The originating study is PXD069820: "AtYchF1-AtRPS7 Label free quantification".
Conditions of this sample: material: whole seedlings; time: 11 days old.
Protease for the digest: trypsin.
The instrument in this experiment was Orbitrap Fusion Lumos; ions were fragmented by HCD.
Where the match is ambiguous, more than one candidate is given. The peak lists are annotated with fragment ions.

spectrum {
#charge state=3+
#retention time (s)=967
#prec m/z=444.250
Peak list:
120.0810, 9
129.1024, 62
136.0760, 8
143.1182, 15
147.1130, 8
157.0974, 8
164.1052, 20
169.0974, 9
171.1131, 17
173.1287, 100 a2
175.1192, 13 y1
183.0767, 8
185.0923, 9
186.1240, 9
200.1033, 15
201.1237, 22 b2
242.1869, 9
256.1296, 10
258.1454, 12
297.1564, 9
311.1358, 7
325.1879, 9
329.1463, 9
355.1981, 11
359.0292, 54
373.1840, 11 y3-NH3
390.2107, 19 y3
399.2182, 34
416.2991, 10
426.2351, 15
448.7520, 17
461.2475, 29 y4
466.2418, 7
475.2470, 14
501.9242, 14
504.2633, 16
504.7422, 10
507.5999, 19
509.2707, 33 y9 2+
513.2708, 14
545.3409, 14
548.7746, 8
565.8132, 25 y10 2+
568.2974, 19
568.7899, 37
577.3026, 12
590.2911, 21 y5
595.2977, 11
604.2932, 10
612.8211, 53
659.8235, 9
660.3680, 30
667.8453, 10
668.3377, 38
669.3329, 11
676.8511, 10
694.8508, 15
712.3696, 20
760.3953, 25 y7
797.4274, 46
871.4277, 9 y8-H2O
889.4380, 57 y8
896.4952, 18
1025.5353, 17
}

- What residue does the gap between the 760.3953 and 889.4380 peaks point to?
  The two peaks differ by 129.0427; this matches glutamate (E), residue mass 129.0426.

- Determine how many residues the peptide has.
  The peptide is 12 residues long.

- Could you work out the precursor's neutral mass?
  That works out to 1329.728 Da: (m/z − 1.00728) × 3.

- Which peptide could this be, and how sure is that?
  - TVIKEGLEASQR - 99%
Likely also present: VASPAQAQEVHDELRK/4 at m/z 445.24, with y1 147.1130, b2 171.1131, b3 258.1454, b4 355.1981, y3 416.2991, b5 426.2351, y4 545.3409, y5 660.3680, y6 797.4274, y7 896.4952, y8 1025.5353